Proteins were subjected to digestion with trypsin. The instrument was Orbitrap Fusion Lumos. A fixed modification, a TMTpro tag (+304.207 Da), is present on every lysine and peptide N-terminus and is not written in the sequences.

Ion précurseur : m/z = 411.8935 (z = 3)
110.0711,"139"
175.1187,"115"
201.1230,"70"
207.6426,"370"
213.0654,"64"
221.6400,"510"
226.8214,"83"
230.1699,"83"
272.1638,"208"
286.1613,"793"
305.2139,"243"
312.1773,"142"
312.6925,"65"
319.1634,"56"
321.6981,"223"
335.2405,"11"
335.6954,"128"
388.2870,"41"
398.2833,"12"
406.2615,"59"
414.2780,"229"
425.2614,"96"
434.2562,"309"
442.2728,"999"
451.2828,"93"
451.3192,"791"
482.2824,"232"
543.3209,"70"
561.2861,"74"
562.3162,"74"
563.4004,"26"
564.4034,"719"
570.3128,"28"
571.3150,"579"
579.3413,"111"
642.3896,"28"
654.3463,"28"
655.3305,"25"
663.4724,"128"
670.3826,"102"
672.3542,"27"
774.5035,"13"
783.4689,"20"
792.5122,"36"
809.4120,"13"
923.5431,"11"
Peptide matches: {"EQW(kyn)GIHR": "low"}
Annotated peaks:
  175.1187 y1
  312.1773 y2
  425.2614 y3
  482.2824 y4
  672.3542 y5
  434.2562 b1
  562.3162 b2
  809.4120 b4
  655.3305 y5-NH3
  406.2615 a1
  110.0711 H immonium
  305.2139 whole tag